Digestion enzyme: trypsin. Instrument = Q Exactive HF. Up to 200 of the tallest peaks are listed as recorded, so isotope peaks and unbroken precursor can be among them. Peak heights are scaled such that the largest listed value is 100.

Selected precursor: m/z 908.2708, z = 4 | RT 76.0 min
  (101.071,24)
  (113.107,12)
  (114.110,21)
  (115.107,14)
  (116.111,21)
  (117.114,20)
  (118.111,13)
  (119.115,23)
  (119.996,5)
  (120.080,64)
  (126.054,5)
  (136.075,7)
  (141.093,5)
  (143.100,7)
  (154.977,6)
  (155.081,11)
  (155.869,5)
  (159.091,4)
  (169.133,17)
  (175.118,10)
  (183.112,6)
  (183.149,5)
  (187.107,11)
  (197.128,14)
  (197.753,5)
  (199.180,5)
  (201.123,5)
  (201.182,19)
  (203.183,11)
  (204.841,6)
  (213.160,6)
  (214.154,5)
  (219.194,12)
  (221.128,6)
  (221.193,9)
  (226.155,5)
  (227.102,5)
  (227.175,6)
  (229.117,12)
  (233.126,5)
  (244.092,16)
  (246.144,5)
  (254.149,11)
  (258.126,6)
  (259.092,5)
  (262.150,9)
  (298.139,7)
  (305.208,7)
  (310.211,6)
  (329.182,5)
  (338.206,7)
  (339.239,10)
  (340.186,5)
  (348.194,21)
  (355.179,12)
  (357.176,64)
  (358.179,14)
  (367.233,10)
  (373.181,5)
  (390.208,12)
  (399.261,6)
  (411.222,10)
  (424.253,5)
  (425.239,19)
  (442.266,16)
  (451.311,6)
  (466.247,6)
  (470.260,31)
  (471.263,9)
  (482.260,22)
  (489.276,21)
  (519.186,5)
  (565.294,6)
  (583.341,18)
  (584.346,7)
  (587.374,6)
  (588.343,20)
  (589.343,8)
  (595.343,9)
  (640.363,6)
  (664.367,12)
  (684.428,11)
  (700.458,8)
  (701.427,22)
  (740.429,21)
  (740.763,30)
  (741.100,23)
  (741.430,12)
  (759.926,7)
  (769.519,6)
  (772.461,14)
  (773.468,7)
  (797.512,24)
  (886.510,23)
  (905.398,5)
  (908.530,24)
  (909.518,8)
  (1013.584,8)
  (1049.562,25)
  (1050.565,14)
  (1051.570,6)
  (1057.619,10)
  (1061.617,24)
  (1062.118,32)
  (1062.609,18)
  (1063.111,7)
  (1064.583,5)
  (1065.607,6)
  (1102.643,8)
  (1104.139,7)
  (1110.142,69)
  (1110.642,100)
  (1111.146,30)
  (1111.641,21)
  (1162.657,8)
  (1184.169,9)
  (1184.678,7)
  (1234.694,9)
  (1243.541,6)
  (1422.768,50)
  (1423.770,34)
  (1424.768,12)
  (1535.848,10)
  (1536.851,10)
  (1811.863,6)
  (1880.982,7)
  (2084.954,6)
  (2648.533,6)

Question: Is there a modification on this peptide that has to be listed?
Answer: Yes, report an iTRAQ 8-plex tag on K17.

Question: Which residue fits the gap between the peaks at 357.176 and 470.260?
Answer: The difference is 113.084, which corresponds to leucine or isoleucine (L/I), residue mass 113.084.

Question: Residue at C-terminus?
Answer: It is arginine (R).

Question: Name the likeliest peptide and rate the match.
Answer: IDQIIGPVLDVTFPPGK(+304.21)LPYIYNALVVQSR
Confidence in the match: secure, 99%

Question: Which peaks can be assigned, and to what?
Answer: [(175.118, "y1"), (262.150, "y2"), (390.208, "y3"), (489.276, "y4"), (588.343, "y5"), (701.427, "y6"), (772.461, "y7"), (886.510, "y8"), (1049.562, "y9"), (1162.657, "y10"), (1422.768, "y12"), (1535.848, "y13"), (1061.617, "y16^2+"), (1110.142, "y17^2+"), (740.429, "y17^3+"), (229.117, "b2"), (357.176, "b3"), (470.260, "b4"), (583.341, "b5"), (640.363, "b6"), (1064.583, "b10"), (1234.694, "b20^2+"), (373.181, "y3-17"), (471.263, "y4-18"), (759.926, "y13-17^2+"), (201.123, "a2"), (329.182, "a3"), (442.266, "a4"), (155.081, "GP internal"), (169.133, "PV-28 internal"), (197.128, "PV internal"), (199.180, "II-28 internal"), (213.160, "VL internal"), (227.175, "II internal"), (244.092, "DQ internal"), (254.149, "GPV internal"), (310.211, "PVL internal"), (367.233, "IGPV internal"), (425.239, "PVLD internal"), (684.428, "PPGK(+304.21) internal"), (797.512, "PPGK(+304.21)L internal"), (101.071, "imm. Q"), (136.075, "imm. Y"), (113.107, "reporter"), (114.110, "reporter"), (115.107, "reporter"), (116.111, "reporter"), (117.114, "reporter"), (118.111, "reporter"), (119.115, "reporter"), (358.179, "b3 isotope"), (584.346, "b5 isotope"), (589.343, "y5 isotope"), (740.763, "y17^3+ isotope"), (741.100, "y17^3+ 2nd isotope"), (741.430, "y17^3+ 3rd isotope"), (773.468, "y7 isotope"), (1050.565, "y9 isotope"), (1051.570, "y9 2nd isotope"), (1062.118, "y16^2+ isotope"), (1110.642, "y17^2+ isotope"), (1111.146, "y17^2+ 2nd isotope"), (1111.641, "y17^2+ 3rd isotope"), (1423.770, "y12 isotope"), (1424.768, "y12 2nd isotope"), (1536.851, "y13 isotope")]